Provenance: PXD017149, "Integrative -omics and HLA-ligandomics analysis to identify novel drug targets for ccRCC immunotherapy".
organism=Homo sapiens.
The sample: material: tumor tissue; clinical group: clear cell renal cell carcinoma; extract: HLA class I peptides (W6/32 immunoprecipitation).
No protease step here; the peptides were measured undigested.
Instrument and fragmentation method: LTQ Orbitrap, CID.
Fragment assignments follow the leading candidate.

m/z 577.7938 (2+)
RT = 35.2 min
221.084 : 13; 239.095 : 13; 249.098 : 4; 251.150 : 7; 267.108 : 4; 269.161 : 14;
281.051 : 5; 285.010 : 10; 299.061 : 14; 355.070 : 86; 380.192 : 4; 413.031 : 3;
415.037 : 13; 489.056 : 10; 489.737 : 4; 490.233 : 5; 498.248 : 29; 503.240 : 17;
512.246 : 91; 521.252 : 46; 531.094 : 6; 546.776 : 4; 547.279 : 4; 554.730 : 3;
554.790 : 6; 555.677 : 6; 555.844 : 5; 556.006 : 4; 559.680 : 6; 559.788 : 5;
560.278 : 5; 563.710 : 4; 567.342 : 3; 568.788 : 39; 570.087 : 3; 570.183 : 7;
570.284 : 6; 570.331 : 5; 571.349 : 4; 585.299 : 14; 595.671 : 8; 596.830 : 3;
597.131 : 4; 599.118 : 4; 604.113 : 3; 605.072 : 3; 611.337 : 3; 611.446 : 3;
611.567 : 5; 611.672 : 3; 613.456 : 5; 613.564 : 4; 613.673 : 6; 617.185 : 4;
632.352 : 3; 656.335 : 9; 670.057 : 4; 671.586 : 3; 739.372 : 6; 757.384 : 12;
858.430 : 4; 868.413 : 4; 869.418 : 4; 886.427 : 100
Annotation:
  269.161 y(2)
  570.284 y(5)
  585.299 b(5)
  656.335 b(6)
  757.384 b(7)
  886.427 b(8)
  512.246 b(9)^2
  251.150 y(2)-H2O
  380.192 y(3)-H2O
  739.372 b(7)-H2O
  868.413 b(8)-H2O
  503.240 b(9)-H2O^2
  858.430 a(8)
  568.788 precursor-H2O^2
  249.098 int EH-H2O
  267.108 int EH
  869.418 b(8)-H2O+i
Proposed peptide: REIGEATEHL
ID confidence: 0.99
Runners-up: nothing close
Chemical formula: C48H79N15O18
Theoretical neutral mass: 1153.5728 Da
Precursor error: +0.3 ppm
Explained intensity: 46%
Cleavages seen: 5 of 9
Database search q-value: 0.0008
Protein: Laminin subunit beta-2 (LAMB2, P55268)
Location: 1267-1276
Residues the ladder does not order: R1-E5